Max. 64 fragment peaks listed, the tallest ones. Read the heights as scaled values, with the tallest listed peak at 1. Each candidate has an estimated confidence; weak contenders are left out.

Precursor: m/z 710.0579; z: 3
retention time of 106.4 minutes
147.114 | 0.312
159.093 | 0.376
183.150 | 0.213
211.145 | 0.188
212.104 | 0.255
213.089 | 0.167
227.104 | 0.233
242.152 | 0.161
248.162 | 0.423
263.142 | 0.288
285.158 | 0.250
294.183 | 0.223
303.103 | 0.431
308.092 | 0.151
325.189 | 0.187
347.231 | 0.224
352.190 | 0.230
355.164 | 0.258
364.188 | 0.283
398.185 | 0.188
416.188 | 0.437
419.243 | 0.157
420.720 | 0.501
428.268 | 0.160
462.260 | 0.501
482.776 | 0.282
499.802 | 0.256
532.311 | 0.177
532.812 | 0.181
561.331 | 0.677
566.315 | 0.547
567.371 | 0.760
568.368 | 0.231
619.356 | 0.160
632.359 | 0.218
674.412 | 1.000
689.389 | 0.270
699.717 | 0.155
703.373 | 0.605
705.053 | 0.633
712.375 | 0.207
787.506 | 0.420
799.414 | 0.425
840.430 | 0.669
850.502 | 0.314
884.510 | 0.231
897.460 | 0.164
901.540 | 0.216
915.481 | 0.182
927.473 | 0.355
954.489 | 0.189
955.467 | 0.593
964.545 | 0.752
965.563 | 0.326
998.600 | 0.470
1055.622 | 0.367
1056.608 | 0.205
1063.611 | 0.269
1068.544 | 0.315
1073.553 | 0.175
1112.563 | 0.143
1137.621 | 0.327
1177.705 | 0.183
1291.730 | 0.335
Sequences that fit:
  KIWGFGPEGTGPNLLVDVTK 99%
Formula: C99H154N24O28
Monoisotopic mass: 2127.1364 Da
Cleavages seen: 14 of 19
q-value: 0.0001
Stretches of unproven order: K1-W3, G4-F5, P7-E8, G9-T10
Fragment assignments:
147.114: y1
159.093: imm W
248.162: y2
325.189: internal PNL
347.231: y3
428.268: b3
462.260: y4
499.802: y9++
561.331: y5
632.359: b5
674.412: y6
689.389: b6
787.506: y7
884.510: y8-NH3
897.460: b8-H2O
901.540: y8
915.481: b8
954.489: b9-H2O
955.467: b9-NH3
998.600: y9
1055.622: y10
1073.553: b10
1112.563: b11-H2O

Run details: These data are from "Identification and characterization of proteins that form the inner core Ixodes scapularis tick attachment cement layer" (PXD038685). The study's record names Ixodes scapularis and Oryctolagus cuniculus. Proteolysis was carried out with trypsin. Recorded on Q Exactive HF.